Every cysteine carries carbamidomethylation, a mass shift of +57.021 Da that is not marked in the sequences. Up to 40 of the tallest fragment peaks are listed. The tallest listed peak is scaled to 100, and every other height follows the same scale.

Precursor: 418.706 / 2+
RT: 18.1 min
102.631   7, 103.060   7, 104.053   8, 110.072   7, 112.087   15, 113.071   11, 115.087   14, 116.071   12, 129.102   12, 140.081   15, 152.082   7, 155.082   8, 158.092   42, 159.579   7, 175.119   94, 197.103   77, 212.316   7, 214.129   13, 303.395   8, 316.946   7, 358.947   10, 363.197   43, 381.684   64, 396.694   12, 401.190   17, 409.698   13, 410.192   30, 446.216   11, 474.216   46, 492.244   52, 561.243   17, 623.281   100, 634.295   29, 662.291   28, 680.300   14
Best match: GRMESTR, firm
Elemental formula: C31H57N13O12S
Calculated monoisotopic mass: 835.3970 Da
Matched intensity: 79%
Bond coverage: 5 of 6
Species: Homo sapiens
Observed mass: 835.397 Da
Assignments: 104.053 immonium M, 112.087 immonium R-NH3, 158.092 y1-NH3, 175.119 y1, 197.103 b2-NH3, 214.129 b2, 363.197 y3, 381.684 y6-NH3^2+, 409.698 p-H2O^2+, 410.192 p-NH3^2+, 446.216 a4, 474.216 b4, 492.244 y4, 561.243 b5, 623.281 y5, 634.295 a6, 662.291 b6

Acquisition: The sample derives from Homo sapiens. The sample: run type: fraction series; material: kidney cortex biopsy, pooled; fraction: gel slice 18. Enzymatic digestion was performed using trypsin. Acquisition instrument: Q Exactive HF.